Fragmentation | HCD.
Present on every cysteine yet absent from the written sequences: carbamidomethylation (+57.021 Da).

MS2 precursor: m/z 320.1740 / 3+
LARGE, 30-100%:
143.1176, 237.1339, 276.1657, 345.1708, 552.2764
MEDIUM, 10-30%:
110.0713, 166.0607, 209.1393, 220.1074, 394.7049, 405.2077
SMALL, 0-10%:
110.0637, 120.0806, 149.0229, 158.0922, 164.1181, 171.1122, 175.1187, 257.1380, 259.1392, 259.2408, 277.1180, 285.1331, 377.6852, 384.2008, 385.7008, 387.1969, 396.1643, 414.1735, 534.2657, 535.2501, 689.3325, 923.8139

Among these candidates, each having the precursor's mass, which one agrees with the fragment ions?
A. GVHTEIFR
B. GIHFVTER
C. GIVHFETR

C fits best.

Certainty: secure, 99%
Fragment matches:
552.2764 y_4+
345.1708 y_5++
143.1176 a_2+
237.1339 int(VH)
276.1657 y_2+
110.0713 Imm-H
394.7049 y_6++
405.2077 y_3+
209.1393 int(VH-CO)
689.3325 y_5+
175.1187 y_1+
171.1122 b_2+
259.1392 y_2-NH3+
384.2008 int(VHF)
285.1331 int(HF)
257.1380 int(HF-CO)
120.0806 Imm-F
535.2501 y_4-NH3+
396.1643 int(HFE-H2O)
387.1969 y_3-H2O+
158.0922 y_1-NH3+
385.7008 y_6-H2O++
277.1180 int(FE)
534.2657 y_4-H2O+
414.1735 int(HFE)